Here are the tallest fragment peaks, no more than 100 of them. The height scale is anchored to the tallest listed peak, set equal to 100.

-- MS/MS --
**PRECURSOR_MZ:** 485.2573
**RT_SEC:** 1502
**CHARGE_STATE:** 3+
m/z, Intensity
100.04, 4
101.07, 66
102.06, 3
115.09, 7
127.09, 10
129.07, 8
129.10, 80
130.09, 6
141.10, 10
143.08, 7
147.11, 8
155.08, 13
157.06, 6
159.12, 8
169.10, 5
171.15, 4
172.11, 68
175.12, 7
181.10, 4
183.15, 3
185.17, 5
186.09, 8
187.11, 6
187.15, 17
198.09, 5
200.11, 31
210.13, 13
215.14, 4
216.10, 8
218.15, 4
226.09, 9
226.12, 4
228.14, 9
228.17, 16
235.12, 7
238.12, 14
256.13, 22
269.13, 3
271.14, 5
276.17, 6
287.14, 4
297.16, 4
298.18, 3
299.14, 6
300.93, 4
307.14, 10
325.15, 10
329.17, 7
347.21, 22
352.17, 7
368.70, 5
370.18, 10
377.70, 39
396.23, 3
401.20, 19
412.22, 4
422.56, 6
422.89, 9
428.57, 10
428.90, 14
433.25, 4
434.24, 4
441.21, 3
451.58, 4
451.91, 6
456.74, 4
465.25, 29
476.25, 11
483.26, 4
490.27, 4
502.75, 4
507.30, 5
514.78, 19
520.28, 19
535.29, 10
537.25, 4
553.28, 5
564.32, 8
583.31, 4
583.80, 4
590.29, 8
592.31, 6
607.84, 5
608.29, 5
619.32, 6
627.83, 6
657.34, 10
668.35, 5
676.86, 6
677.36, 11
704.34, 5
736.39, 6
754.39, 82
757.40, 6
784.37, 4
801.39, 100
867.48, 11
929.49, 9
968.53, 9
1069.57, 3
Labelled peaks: 147.11 y1+, 218.15 y2+, 433.25 y5+, 520.28 y6+, 657.34 y7+, 329.17 y7++, 754.39 y8+, 377.70 y8++, 867.48 y9+, 434.24 y9++, 968.53 y10+, 1069.57 y11+, 535.29 y11++, 592.31 y12++, 627.83 y13++, 129.07 b1+, 200.11 b2+, 271.14 b3+, 129.10 y1-H2O+, 130.09 y1-NH3+, 736.39 y8-H2O+, 368.70 y8-H2O++, 476.25 y10-NH3++, 583.31 y12-H2O++, 583.80 y12-NH3++, 619.32 y13-NH3++, 502.75 b10-NH3++, 101.07 a1+, 172.11 a2+, 198.09 SGA-H2O internal, 216.10 SGA internal, 269.13 ANT-H2O internal, 287.14 ANT internal, 537.25 PHSSGA internal
Potential peptides:
- [Carbamidomethyl]-AAANTTLPHSSGAAK (0.75)
Neutral mass: 1452.750 Da

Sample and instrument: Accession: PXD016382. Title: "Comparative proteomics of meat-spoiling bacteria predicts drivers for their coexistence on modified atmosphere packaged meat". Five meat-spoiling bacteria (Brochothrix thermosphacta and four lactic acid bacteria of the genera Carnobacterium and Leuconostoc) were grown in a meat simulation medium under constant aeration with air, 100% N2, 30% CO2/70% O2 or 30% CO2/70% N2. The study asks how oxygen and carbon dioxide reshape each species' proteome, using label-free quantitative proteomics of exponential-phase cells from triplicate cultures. The peptides result from digestion with trypsin. Spectra from Q Exactive HF-X, fragmentation method HCD.